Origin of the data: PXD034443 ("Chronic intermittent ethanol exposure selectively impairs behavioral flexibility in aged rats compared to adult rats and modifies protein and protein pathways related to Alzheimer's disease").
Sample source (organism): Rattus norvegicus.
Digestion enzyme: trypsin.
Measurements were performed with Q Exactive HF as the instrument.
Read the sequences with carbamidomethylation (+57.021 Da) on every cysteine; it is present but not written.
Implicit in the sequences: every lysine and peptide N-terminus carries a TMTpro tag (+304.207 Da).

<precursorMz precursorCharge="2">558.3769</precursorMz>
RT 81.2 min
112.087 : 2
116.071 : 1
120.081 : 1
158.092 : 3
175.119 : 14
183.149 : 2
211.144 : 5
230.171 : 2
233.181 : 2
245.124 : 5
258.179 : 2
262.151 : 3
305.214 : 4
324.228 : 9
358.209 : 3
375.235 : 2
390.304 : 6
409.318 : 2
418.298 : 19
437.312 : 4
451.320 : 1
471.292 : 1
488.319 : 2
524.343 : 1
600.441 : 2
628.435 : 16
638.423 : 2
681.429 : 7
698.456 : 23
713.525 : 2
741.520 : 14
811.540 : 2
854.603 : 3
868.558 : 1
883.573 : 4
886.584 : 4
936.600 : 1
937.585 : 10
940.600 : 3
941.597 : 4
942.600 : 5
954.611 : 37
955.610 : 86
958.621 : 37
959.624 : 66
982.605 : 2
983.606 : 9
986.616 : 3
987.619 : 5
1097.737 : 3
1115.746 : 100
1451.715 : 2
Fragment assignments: 175.119 y1 +R; 262.151 y2 +S; 375.235 y3 +I; 488.319 y4 +I; 698.456 y6 +PL; 418.298 b1 +L; 628.435 b3 +PL; 741.520 b4 +I; 854.603 b5 +I; 158.092 y1-NH3; 245.124 y2-NH3; 358.209 y3-NH3; 471.292 y4-NH3; 681.429 y6-NH3; 390.304 a1; 600.441 a3; 713.525 a4; 1115.746 parent; 324.228 internal PLI; 437.312 internal PLII; 524.343 internal PLIIS; 112.087 immonium R-NH3; 305.214 cleaved tag
Ranked matches:
1. LPLIISR (tentative)
2. LPLLLSR (tentative)
I/L variants: identical fragment masses.
Measured neutral mass: 1114.739 Da